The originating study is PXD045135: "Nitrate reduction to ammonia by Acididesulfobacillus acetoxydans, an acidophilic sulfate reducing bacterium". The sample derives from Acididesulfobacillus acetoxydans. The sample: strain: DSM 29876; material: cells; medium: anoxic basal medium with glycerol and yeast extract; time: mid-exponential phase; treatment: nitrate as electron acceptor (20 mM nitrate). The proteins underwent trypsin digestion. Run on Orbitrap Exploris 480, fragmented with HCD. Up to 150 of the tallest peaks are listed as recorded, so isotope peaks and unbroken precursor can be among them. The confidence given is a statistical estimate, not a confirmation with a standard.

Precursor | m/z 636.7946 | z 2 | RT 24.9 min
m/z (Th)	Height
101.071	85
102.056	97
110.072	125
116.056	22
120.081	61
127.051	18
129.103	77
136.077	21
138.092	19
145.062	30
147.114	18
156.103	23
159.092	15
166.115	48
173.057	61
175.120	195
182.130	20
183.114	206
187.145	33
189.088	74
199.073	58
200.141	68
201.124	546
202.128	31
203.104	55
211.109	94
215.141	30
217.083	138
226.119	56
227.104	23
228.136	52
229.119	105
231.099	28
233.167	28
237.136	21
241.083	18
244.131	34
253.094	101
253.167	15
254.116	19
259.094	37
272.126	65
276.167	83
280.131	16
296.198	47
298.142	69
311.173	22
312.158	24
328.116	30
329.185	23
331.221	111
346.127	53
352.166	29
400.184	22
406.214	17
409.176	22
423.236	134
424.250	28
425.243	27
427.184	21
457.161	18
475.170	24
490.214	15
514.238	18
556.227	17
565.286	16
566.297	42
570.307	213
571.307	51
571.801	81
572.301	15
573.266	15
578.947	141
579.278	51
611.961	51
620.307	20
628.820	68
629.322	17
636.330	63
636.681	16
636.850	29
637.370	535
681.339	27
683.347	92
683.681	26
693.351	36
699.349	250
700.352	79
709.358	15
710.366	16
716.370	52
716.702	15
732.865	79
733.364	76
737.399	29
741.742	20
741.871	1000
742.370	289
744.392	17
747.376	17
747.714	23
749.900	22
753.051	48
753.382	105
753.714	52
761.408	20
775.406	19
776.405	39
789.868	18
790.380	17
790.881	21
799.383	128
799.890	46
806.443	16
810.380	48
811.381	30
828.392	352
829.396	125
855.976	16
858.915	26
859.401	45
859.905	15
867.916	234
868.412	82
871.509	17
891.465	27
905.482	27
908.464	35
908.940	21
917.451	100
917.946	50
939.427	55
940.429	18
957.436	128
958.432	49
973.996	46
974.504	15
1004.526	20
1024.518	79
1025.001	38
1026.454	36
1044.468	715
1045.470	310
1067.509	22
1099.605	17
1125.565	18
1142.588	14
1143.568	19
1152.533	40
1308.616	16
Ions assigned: 102.056 is a1, 120.081 is Imm-F, 175.120 is y1, 201.124 is a2, 202.128 is a2 M+1, 211.109 is b2-H2O, 229.119 is b2, 276.167 is y2, 298.142 is b3-H2O, 328.116 is int. SEE-H2O, 346.127 is int. SEE, 406.214 is y3-NH3, 423.236 is y3, 427.184 is b4-H2O, 475.170 is int. SEEE, 556.227 is b5-H2O, 570.307 is y4, 571.307 is y4 M+1, 681.339 is y5-H2O, 699.349 is y5, 700.352 is y5 M+1, 810.380 is y6-H2O, 811.381 is y6-H2O M+1, 828.392 is y6, 829.396 is y6 M+1, 939.427 is y7-H2O, 940.429 is y7-H2O M+1, 957.436 is y7, 958.432 is y7 M+1, 1026.454 is y8-H2O, 1044.468 is y8, 1045.470 is y8 M+1
Sequence: EVSEEEFFTR
Match probability: 0.99
Formula: C56H81N13O21
Monoisotopic mass: 1271.5670 Da
Intensity explained: 38%
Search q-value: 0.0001
Species: Acididesulfobacillus acetoxydans
Neutral mass: 1271.575 Da
Order taken from the database: E1-V2
Probable second peptide in the scan: DGVQVTLVHDPENPHFMALDRR/4 at m/z 637.32, with 173.057 is b2, 272.126 is b3, 331.221 is y2, 400.184 is b4, 761.408 is y6, 1142.588 is y9